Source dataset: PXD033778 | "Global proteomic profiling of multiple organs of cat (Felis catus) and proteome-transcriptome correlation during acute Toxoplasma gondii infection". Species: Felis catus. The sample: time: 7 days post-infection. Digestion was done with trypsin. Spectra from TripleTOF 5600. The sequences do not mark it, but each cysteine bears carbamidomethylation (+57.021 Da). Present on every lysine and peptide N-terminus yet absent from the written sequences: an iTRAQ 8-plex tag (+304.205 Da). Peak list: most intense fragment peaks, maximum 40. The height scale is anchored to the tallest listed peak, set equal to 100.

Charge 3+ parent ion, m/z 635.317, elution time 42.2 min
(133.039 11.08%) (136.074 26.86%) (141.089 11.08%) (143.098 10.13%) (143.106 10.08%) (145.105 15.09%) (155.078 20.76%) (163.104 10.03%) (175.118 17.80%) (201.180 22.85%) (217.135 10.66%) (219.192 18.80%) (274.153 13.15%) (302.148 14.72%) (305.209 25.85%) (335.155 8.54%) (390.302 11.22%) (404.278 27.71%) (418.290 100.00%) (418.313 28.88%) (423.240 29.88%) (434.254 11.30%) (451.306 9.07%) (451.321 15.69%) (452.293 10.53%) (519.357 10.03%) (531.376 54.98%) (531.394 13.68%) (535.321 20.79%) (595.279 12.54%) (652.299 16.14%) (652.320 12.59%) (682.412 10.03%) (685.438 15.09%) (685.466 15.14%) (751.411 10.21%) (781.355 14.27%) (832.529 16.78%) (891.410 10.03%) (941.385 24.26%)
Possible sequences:
  VMFSPFGQIEECR | fairly confident, 85%
  IIPGFMCQGGDFTR at M+1 | doubtful, 10%
Mods: only the fixed ones
Chemical formula: C77[13C]7H130N21[15N]O24S2
Calculated monoisotopic mass: 1902.9275 Da
Backbone bonds with an ion: 5 of 12
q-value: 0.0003
Source protein: RRM domain-containing protein (CELF2, A0ABI7XLR5)
Protein positions: 183-195
Protein's organism: Felis catus
Neutral mass: 1902.929 Da
Stretches of unproven order: F3-F6, G7-E11
Peak annotations (top candidate): 175.118 = y1 +R, 335.155 = y2 +C, 891.410 = y7, 404.278 = b1 +V, 535.321 = b2 +M, 751.411 = b4-H2O